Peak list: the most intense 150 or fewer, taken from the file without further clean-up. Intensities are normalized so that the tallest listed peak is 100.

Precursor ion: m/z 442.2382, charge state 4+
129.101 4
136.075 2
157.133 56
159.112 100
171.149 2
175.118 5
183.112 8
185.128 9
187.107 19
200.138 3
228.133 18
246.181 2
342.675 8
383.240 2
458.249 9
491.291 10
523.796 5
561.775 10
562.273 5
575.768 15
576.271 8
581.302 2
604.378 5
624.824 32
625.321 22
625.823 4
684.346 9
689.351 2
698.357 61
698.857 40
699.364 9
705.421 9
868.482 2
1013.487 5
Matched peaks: y2 +VK at 246.181, y3 +H at 383.240, y9²⁺ at 523.796, y10²⁺ +D at 581.302, y11²⁺ +S at 624.824, y12²⁺ +F at 698.357, b2 +SV at 187.107, y1-H2O at 129.101, y12-H2O²⁺ at 689.351, a2 at 159.112, int(AI-CO) at 157.133, int(AI) at 185.128, y11²⁺ M+1 at 625.321, y11²⁺ M+2 at 625.823, y12²⁺ M+1 at 698.857, y12²⁺ M+2 at 699.364
First choice: SVAIFSDADRHALHVK [good]
Modified residues: none
Molecular formula: C78H124N24O23
Theoretical neutral mass: 1764.9271 Da
Error: -1.9 ppm
Intensity explained: 73%
Neutral mass: 1764.924 Da
Residues whose order the peaks leave open: S1-V2, A3-I4, A8-L13, V15-K16

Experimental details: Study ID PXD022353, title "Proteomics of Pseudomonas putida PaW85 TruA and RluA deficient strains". The sample is from Pseudomonas putida KT2440. Conditions of this sample: strain: PaW85 (KT2440 isogenic); material: whole cells; genotype: rluA deletion; medium: M9 glucose + casamino acids; time: mid-log phase. The proteins had been digested by trypsin. Data acquired on LTQ Orbitrap XL.